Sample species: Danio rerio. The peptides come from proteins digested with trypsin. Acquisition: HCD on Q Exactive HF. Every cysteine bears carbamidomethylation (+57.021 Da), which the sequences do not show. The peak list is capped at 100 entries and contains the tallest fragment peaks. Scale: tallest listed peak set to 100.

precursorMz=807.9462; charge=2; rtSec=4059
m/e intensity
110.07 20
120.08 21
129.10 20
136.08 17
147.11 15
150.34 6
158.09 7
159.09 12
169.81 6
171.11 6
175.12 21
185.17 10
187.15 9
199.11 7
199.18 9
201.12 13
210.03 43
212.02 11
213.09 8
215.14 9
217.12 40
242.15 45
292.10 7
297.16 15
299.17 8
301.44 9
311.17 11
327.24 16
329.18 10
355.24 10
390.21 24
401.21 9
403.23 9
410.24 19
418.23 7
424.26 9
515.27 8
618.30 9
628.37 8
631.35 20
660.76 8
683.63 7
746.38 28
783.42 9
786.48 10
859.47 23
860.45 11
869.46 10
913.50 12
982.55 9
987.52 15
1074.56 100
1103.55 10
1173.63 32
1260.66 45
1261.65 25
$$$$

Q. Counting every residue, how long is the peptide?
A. Residues: 15.

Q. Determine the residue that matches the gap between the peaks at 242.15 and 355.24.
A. gap=113.09; residue=leucine or isoleucine (L/I); residue mass=113.08

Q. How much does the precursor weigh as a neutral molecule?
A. 1613.878 Da, found by subtracting 1.00728 from the m/z and multiplying the difference by 2.

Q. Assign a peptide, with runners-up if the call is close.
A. {"AGLLSVSQLDQISQR": "firm, 99%"}

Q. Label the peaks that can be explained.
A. 158.09 y1-NH3, 171.11 int. GL, 175.12 y1, 201.12 int. LS, 242.15 b3, 311.17 int. SQL-H2O, 327.24 a4, 329.18 int. SQL, 355.24 b4, 390.21 y3, 424.26 b5-H2O, 628.37 b7, 631.35 y5, 746.38 y6, 859.47 y7, 987.52 y8, 1074.56 y9, 1173.63 y10, 1260.66 y11

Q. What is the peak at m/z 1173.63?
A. That's y10 at m/z 1173.63, in other words the last 10 residues (VSQLDQISQR), charge 1+.

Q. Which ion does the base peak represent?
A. For m/z 1074.56, the assignment is y9: the last 9 residues (SQLDQISQR), charge 1+.

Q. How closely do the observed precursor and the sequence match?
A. The error is +2.6 ppm, given a calculated m/z of 807.9441.